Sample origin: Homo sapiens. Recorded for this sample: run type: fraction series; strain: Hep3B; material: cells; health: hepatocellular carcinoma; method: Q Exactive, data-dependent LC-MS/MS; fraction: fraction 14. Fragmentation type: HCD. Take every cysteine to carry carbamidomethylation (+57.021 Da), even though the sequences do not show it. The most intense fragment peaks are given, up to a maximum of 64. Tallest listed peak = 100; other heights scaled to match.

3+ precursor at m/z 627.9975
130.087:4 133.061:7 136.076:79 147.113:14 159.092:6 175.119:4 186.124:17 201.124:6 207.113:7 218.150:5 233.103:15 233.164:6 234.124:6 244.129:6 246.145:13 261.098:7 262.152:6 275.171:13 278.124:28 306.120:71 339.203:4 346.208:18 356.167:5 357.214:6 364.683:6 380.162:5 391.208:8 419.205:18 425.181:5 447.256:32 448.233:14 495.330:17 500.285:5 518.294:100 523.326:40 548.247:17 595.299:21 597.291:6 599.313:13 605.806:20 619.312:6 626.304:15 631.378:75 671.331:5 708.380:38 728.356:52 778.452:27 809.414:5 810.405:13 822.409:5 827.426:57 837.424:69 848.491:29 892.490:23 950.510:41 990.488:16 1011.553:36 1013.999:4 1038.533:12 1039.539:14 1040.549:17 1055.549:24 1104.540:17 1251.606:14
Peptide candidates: {"KDINQEVYNFLATAGAK": "99%"}
Molecular formula: C84H132N22O27; Calculated mass: 1880.9632 Da; Matched intensity: 54%; Bond coverage: 14 of 16; Protein's organism: Homo sapiens; Measured neutral mass: 1880.971 Da; Residues whose order the peaks leave open: K1-D2, N4-Q5
Fragment ions: [(130.087, "y1-NH3"), (136.076, "imm Y"), (147.113, "y1"), (201.124, "y2-NH3"), (218.150, "y2"), (244.129, "b2"), (275.171, "y3"), (339.203, "b3-H2O"), (346.208, "y4"), (356.167, "b6-NH3²⁺"), (357.214, "b3"), (364.683, "b6²⁺"), (425.181, "internal-YNF"), (447.256, "y5"), (500.285, "y6-H2O"), (518.294, "y6"), (599.313, "b5"), (626.304, "b10²⁺"), (631.378, "y7"), (728.356, "b6"), (778.452, "y8"), (809.414, "b7-H2O"), (810.405, "b7-NH3"), (827.426, "b7"), (892.490, "y9"), (990.488, "b8"), (1038.533, "y10-NH3"), (1039.539, "y10-NH3 isotope"), (1040.549, "y10-NH3 2nd isotope"), (1055.549, "y10"), (1104.540, "b9"), (1251.606, "b10")]